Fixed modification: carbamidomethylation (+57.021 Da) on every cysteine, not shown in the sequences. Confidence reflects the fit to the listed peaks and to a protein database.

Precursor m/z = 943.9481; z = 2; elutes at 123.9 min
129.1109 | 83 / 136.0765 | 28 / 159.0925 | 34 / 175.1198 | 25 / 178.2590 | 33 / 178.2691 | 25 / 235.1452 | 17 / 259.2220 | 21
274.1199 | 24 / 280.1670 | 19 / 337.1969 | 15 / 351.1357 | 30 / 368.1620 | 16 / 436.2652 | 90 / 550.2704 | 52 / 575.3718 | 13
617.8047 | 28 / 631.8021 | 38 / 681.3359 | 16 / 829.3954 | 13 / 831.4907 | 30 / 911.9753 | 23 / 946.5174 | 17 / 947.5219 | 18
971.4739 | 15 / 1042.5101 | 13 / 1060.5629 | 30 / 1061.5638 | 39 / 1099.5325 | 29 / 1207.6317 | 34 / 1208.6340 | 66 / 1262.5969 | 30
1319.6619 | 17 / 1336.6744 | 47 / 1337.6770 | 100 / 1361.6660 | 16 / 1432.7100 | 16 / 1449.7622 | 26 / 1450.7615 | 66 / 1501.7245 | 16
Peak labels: 368.1620: y2; 829.3954: b8; 971.4739: b10; 1042.5101: b11; 1099.5325: b12; 550.2704: b12(2+); 1262.5969: b13; 631.8021: b13(2+); 1361.6660: b14; 681.3359: b14(2+); 1432.7100: b15; 1501.7245: b16-H2O; 136.0765: imm Y; 159.0925: imm W
Likeliest peptide: DVPHSHGVAAAGYVASWY
Match confidence: high, 90%
Next best: none found
Modifications: none | Calculated monoisotopic mass: 1885.8747 Da | Precursor mass error: +3.7 ppm | Share of listed intensity explained: 26% | Bonds covered: 8 of 17 | Protein match: Hypothetical conserved protein (RHE_PD00034, Q8KKW4) | Location: 109-126 | Protein's organism: Rhizobium etli | Stretches of unproven order: D1-V8, W17-Y18

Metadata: Sample species: Rhizobium etli CFN 42. Sample conditions: strain: CFN42; material: bacteroids from root nodules; setting: symbiosis with Phaseolus vulgaris; time: 18 days post-inoculation. The proteins had been digested by trypsin. Acquired on LTQ with HCD.